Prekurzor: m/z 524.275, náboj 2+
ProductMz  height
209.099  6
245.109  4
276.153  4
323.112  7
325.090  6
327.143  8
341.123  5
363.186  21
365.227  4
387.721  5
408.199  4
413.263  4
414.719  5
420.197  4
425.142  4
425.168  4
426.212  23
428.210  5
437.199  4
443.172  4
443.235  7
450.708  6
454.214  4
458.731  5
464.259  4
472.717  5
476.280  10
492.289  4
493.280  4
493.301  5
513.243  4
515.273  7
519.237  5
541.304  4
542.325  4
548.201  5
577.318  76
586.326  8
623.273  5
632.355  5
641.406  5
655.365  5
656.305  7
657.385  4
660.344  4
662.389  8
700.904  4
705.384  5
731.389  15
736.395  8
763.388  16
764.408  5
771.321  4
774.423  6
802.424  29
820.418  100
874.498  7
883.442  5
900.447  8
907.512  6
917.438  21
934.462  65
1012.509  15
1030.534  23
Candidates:
#1 LNGWTISEK	0.99
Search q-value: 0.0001; Specificity: one end was not made by the enzyme
Annotation:
276.153,y2
363.186,y3
458.731,y8-H2O²⁺
515.273,prec-H2O²⁺
577.318,y5
763.388,y6
820.418,y7
917.438,y8-NH3
934.462,y8

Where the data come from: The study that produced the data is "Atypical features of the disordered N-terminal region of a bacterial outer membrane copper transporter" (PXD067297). The sample analysed here came from Caulobacter vibrioides NA1000. Sample details: strain: NA1000; medium: PYE. Cleaved with trypsin. Recorded on timsTOF Pro.